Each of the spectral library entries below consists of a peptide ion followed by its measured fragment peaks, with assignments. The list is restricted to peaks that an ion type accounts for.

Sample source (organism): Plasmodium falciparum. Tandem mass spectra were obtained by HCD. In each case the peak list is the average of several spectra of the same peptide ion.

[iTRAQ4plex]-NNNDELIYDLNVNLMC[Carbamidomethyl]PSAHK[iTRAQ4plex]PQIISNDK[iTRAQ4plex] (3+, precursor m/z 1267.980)
> pk 110.071 22 "H immonium"
> pk 136.075 17 "Y immonium"
> pk 145.108 38 "whole tag"
> pk 186.123 5 "internal NV-CO"
> pk 200.138 7 "internal LN-CO"
> pk 201.122 4 "internal IS"
> pk 214.118 7 "internal NV"
> pk 226.118 13 "internal PQ"
> pk 228.133 12 "internal LN"
> pk 229.092 15 "internal NN"
> pk 259.151 14 "b1"
> pk 279.096 5 "internal YD"
> pk 291.213 100 "y1"
> pk 328.159 8 "internal NVN"
> pk 339.202 8 "internal PQI"
> pk 343.159 5 "internal DLN"
> pk 373.194 6 "b2"
> pk 392.180 7 "internal IYD"
> pk 406.240 8 "y2"
> pk 487.235 11 "b3"
> pk 520.283 9 "y3"
> pk 585.234 9 "b4-NH3"
> pk 602.262 52 "b4"
> pk 607.314 28 "y4"
> pk 665.381 15 "internal PSAHK[iTRAQ4plex]"
> pk 666.393 5 "internal PSAHK[iTRAQ4plex] M+1"
> pk 703.312 6 "a5"
> pk 714.280 8 "b5-NH3"
> pk 720.397 16 "y5"
> pk 731.304 56 "b5"
> pk 816.391 10 "a6"
> pk 827.365 10 "b6-NH3"
> pk 833.482 5 "y6"
> pk 844.388 61 "b6"
> pk 861.984 6 "y13²⁺"
> pk 940.444 6 "b7-NH3"
> pk 957.471 27 "b7"
> pk 1040.586 9 "y8-H2O"
> pk 1041.573 10 "y8-NH3"
> pk 1058.592 52 "y8"
> pk 1235.559 12 "b9"
> pk 1330.792 7 "y9"
Conf.: 99%

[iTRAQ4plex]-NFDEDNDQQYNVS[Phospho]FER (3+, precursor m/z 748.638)
> pk 101.071 18 "Q immonium"
> pk 102.055 13 "E immonium"
> pk 136.076 86 "Y immonium"
> pk 145.109 16 "whole tag"
> pk 175.119 28 "y1"
> pk 202.083 8 "internal DN-CO"
> pk 226.120 7 "y3²⁺"
> pk 227.068 7 "internal DE-H2O"
> pk 230.078 20 "internal DN"
> pk 244.094 18 "internal DQ"
> pk 245.078 7 "internal DE"
> pk 259.154 28 "b1"
> pk 278.115 15 "internal YN"
> pk 304.163 9 "y2"
> pk 345.107 6 "internal DND"
> pk 358.140 7 "internal NDQ"
> pk 406.222 21 "b2"
> pk 451.232 14 "y3"
> pk 520.254 47 "y4-H3PO4"
> pk 521.251 100 "b3"
> pk 619.324 44 "y5-H3PO4"
> pk 650.294 43 "b4"
> pk 733.367 70 "y6-H3PO4"
> pk 765.321 50 "b5"
> pk 879.360 23 "b6"
> pk 896.432 76 "y7-H3PO4"
> pk 977.365 9 "b7-NH3"
> pk 994.393 38 "b7"
> pk 1024.490 18 "y8-H3PO4"
> pk 1122.450 11 "b8"
Conf.: 99%